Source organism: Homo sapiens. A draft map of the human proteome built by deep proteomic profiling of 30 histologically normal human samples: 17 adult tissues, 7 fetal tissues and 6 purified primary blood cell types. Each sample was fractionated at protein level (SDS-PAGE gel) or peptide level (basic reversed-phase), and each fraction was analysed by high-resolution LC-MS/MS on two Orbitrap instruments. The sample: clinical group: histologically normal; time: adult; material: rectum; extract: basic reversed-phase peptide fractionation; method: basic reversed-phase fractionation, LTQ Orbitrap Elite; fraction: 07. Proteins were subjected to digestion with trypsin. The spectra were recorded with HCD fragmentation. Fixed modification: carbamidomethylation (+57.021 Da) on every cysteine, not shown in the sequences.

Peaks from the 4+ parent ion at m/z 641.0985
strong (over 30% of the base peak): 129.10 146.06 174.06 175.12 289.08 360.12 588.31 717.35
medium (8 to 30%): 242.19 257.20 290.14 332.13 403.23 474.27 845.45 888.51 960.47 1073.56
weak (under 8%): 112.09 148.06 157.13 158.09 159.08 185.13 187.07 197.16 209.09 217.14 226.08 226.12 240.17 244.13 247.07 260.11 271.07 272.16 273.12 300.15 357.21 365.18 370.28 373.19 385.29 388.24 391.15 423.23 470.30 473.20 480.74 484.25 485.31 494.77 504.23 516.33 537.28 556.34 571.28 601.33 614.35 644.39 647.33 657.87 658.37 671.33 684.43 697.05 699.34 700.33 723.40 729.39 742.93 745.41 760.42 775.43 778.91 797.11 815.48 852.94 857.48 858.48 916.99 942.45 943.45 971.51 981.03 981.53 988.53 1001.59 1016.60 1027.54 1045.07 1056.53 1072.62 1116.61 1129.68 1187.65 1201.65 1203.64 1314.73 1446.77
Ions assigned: 175.12 y1 +R, 290.14 y2 +D, 403.23 y3 +L, 474.27 y4 +A, 588.31 y5 +N, 717.35 y6 +E, 845.45 y7 +K, 423.23 y7^2, 960.47 y8 +D, 480.74 y8^2, 1073.56 y9 +L, 537.28 y9^2, 1201.65 y10 +K, 601.33 y10^2, 1314.73 y11 +L, 657.87 y11^2, 723.40 y12^2 +M, 852.94 y14^2 +MQ, 916.99 y15^2 +K, 981.03 y16^2 +K, 1045.07 y17^2 +K, 697.05 y17^3, 174.06 b1 +[Acetyl]-M, 289.08 b2 +D, 360.12 b3 +A, 473.20 b4 +I, 729.39 b6 +KK, 857.48 b7 +K, 988.53 b8 +M, 494.77 b8^2, 158.09 y1-17, 273.12 y2-17, 571.28 y5-17, 699.34 y6-18, 700.33 y6-17, 942.45 y8-18, 943.45 y8-17, 1056.53 y9-17, 778.91 y13-17^2, 271.07 b2-18, 971.51 b8-17, 146.06 a1, 332.13 a3, 157.13 internal AI-28, 159.08 internal DA-28, 185.13 internal AI, 187.07 internal DA, 242.19 internal IK, 244.13 internal DK, 257.20 internal KK, 260.11 internal MQ, 300.15 internal DAI, 357.21 internal KLD, 370.28 internal IKK, 373.19 internal QML, 385.29 internal KKK, 388.24 internal KKM, 391.15 internal MQM, 470.30 internal LKLD, 485.31 internal KLDK, 504.23 internal MQML, 516.33 internal KKKM, 112.09 imm(R-17), 658.37 y11^2 iso1, 981.53 y16^2 iso1
Best hit: [Acetyl]-MDAIKKKMQMLKLDKENALDR
Probability correct: 0.50
Alternatives: [Acetyl]-MDAIKKKMQMLKLDKENAIDR [0.50]
Mass alone cannot separate the I and L versions.